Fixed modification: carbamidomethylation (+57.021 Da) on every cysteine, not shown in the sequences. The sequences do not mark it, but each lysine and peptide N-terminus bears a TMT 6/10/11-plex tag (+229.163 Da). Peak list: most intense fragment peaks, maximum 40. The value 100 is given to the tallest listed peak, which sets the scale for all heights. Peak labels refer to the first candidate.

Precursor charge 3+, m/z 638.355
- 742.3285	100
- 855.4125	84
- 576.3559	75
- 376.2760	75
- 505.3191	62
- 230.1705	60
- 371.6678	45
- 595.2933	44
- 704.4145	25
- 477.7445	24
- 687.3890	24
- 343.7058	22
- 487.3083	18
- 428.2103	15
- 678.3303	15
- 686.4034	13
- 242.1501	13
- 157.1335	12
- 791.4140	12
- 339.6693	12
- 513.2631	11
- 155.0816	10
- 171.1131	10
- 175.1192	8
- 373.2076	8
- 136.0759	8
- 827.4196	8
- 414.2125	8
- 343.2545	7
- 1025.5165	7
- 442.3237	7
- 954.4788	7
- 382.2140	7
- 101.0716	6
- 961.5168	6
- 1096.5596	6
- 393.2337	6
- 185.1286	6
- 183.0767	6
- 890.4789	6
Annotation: 376.2760 = y1, 505.3191 = y2, 576.3559 = y3, 704.4145 = y4, 393.2337 = b1, 595.2933 = b3, 742.3285 = b4, 855.4125 = b5, 954.4788 = b6, 1025.5165 = b7, 1096.5596 = b8, 487.3083 = y2-18, 686.4034 = y4-18, 687.3890 = y4-17, 343.7058 = y4-18^2, 678.3303 = b4-64, 791.4140 = b5-64, 890.4789 = b6-64, 961.5168 = b7-64, 827.4196 = a5, 157.1335 = AI-28 internal, 171.1131 = VA internal, 185.1286 = AI internal, 242.1501 = IQ internal, 101.0716 = immonium Q, 136.0759 = immonium Y, 230.1705 = intact tag
Candidates, best first:
1. YSDM(+15.99)IVAAIQAEK - 99%
Chemical formula: C79[13C]8H143N17[15N]2O26S
Calculated monoisotopic mass: 1912.0381 Da
Explained intensity: 81%
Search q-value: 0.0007
Measured neutral mass: 1912.043 Da
Order taken from the database: S2-D3

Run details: Taxonomy: Mus musculus. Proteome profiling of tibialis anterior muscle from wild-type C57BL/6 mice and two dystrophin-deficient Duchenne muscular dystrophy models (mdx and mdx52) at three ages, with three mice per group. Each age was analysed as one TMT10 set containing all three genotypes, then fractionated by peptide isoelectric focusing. Cleavage enzyme: trypsin. Fragmentation: HCD; instrument: Q Exactive.